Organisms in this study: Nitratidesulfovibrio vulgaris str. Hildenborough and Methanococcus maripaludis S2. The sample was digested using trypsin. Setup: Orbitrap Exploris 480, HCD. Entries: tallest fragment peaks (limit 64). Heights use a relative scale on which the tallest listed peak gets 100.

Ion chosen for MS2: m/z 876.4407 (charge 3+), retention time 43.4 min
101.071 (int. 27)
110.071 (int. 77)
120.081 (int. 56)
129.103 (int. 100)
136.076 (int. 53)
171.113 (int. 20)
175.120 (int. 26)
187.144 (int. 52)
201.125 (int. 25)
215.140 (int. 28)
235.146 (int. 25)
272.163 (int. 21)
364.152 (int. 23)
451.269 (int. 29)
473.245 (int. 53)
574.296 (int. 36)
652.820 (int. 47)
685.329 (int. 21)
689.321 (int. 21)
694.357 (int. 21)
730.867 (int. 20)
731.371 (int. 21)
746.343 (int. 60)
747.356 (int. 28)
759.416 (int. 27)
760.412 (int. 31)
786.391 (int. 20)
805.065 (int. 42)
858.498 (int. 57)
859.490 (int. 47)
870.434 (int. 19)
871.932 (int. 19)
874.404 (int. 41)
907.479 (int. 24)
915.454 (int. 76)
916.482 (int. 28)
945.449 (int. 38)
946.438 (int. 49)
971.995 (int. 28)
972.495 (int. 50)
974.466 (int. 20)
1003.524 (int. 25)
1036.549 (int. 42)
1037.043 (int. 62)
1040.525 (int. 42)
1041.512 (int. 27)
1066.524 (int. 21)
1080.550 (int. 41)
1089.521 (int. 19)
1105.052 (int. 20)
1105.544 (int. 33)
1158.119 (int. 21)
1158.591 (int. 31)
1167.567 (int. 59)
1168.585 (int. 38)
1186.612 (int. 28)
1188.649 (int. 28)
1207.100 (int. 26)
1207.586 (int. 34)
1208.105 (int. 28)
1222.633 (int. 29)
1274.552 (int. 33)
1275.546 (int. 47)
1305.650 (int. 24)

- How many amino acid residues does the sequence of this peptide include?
  The peptide is 22 residues long.

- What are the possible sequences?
    TLGFEHISSLTHHMEDILDYIR, probability 99%

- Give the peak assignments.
  imm(H) = 110.071 | imm(F) = 120.081 | imm(Y) = 136.076 | internal LG = 171.113 | y(1) = 175.120 | a(2) = 187.144 | internal IS = 201.125 | b(2) = 215.140 | b(3) = 272.163 | y(3) = 451.269 | y(10)(2+) = 652.820 | b(6) = 685.329 | b(13)(2+) = 730.867 | b(13)(2+) isotope = 731.371 | y(20)(3+) = 805.065 | p-H2O(3+) = 870.434 | y(14)(2+) = 871.932 | y(7) = 907.479 | y(15)(2+) = 915.454 | y(16)(2+) = 971.995 | b(9) = 972.495 | y(8) = 1036.549 | y(17)(2+) = 1040.525 | y(18)(2+) = 1105.052 | y(9) = 1167.567 | b(11)-H2O = 1168.585 | b(11) = 1186.612 | y(20)(2+) = 1207.100 | b(12)-H2O = 1305.650
Apparently also in the isolation window: RGEIFGVVGPTGSGKSNLISDIEQLAQGDTPSNR, charge 4, m/z 875.71; its peaks: y(4) = 473.245 | y(5) = 574.296 | y(6) = 689.321 | y(7) = 746.343 | b(7) = 759.416 | y(8) = 874.404 | y(9) = 945.449